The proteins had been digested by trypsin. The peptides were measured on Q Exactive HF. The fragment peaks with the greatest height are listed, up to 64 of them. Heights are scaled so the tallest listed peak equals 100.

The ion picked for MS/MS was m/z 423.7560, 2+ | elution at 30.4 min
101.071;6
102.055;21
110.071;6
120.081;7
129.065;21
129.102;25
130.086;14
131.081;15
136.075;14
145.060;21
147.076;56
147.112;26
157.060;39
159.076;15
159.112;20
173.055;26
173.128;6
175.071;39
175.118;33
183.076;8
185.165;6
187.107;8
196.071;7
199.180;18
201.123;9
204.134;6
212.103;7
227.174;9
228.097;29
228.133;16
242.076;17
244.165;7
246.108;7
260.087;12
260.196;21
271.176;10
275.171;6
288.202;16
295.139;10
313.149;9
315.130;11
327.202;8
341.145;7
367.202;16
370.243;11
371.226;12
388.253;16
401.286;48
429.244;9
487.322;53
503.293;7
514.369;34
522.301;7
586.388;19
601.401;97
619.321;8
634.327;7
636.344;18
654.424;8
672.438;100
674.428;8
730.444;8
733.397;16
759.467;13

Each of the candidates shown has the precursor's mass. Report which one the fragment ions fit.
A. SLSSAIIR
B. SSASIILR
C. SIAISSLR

B, SSASIILR. Count of matched b and y ions: 5 for A, 9 for B and 4 for C.

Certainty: 0.99
Ion assignments:
  175.12 y1
  288.20 y2
  401.29 y3
  514.37 y4
  601.40 y5
  672.44 y6
  759.47 y7
  175.07 b2
  246.11 b3
  271.18 y2-17
  654.42 y6-18
  157.06 b2-18
  228.10 b3-18
  315.13 b4-18
  147.08 a2
  131.08 int. SA-28
  159.08 int. SA
  173.13 int. SI-28
  199.18 int. II-28
  201.12 int. SI
  227.17 int. II